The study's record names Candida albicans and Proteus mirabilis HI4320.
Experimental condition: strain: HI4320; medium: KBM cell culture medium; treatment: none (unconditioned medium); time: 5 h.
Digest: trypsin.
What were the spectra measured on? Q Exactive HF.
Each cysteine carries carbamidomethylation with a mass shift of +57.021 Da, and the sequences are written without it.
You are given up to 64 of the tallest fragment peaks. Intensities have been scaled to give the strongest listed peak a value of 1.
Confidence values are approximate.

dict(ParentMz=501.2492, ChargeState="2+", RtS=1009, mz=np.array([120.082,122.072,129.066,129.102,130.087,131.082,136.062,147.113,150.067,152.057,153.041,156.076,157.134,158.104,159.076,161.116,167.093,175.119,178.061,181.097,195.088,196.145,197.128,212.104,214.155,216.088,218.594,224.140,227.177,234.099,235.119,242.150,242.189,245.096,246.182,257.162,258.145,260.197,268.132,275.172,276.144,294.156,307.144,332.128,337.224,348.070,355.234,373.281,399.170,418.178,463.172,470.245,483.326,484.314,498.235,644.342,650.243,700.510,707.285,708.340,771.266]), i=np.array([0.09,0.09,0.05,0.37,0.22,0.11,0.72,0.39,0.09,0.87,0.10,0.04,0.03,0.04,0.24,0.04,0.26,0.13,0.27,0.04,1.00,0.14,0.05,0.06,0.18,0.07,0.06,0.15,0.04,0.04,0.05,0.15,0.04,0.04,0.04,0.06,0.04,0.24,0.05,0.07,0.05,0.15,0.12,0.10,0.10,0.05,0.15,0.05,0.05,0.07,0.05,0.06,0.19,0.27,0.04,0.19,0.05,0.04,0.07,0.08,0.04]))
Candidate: GHVPM(ox)SMVK
Certainty: 50%
Other contenders: GHVPMSM(ox)VK (confidence 45%)
From protein: Trigger factor (tig, B4EU52)
Residues: 47-55
Observed mass: 1000.484 Da
Peak identities (best match): 129.10 y(1)-H2O | 130.09 y(1)-NH3 | 147.11 y(1) | 167.09 a(2) | 195.09 b(2) | 246.18 y(2) | 276.14 b(3)-H2O | 294.16 b(3) | 332.13 int. PM(ox)S | 463.17 int. PM(ox)SM | 644.34 y(6)-CH4SO | 708.34 y(6)